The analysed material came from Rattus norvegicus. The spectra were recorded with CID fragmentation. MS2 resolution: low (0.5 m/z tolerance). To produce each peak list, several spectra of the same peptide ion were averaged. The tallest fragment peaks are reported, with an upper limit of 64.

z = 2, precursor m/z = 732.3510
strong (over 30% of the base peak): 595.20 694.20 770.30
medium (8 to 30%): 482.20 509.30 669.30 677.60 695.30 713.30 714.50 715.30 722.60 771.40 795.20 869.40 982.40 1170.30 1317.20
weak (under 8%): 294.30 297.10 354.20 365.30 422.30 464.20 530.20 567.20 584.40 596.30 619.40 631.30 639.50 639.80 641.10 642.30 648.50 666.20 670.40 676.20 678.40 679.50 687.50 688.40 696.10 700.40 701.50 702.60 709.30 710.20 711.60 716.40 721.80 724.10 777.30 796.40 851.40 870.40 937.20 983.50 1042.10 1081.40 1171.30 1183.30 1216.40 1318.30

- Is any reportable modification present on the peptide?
  Yes, it carries cyclisation to pyroglutamate on Q1 and carbamidomethylation on C9.

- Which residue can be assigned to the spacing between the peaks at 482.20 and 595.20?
  Between the peaks lies a gap of 113.00, matching leucine or isoleucine (L/I), for which the residue mass is 113.08.

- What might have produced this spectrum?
    Q[-17.0265]GQGQLVTC[+57.0215]SGAFK - 99%

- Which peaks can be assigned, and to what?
  294.30,y2
297.10,b3
354.20,b4
365.30,y3
422.30,y4
464.20,b5-H2O
482.20,b5
509.30,y5
567.20,a6
584.40,y11^2
595.20,b6
596.30,b6 M+1
669.30,y6
670.40,y6 M+1
676.20,b7-H2O
694.20,b7
695.30,b7 M+1
770.30,y7
771.40,y7 M+1
777.30,b8-H2O
795.20,b8
851.40,y8-H2O
869.40,y8
870.40,y8 M+1
982.40,y9
983.50,y9 M+1
1081.40,b11-H2O
1170.30,b12
1171.30,b12 M+1

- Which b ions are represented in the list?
  b3, b4, b5, b6, b7, b8 and b12.